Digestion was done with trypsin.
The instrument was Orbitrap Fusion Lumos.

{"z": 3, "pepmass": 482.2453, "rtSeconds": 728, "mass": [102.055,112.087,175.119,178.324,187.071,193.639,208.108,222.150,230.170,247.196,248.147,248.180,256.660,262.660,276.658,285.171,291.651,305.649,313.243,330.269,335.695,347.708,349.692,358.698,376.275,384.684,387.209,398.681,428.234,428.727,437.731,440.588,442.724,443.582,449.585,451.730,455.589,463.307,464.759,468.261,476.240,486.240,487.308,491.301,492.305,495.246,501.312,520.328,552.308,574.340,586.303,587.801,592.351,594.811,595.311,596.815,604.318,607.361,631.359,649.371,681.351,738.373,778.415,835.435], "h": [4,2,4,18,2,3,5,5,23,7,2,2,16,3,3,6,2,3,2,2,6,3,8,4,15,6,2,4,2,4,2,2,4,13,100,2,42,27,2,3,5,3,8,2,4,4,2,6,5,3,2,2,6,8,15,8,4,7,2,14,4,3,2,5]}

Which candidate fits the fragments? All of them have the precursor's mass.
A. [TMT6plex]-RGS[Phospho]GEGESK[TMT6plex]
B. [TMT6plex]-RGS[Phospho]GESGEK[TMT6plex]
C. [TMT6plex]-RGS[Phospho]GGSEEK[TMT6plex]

A: [TMT6plex]-RGS[Phospho]GEGESK[TMT6plex].

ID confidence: near certain
Peak labels:
  102.055 immonium E
  112.087 immonium R-NH3
  187.071 int GE
  193.639 b_1++
  222.150 b_2++
  230.170 whole tag
  256.660 b_3-H3PO4++
  285.171 b_4-H3PO4++
  305.649 b_3++
  349.692 b_5-H3PO4++
  376.275 y_1
  398.681 b_5++
  442.724 b_7-H3PO4++
  449.585 p-H3PO4+++
  463.307 y_2
  476.240 p-H2O+++
  486.240 b_8-H3PO4++
  574.340 y_3-H2O
  592.351 y_3
  631.359 y_4-H2O
  649.371 y_4
  778.415 y_5
  835.435 y_6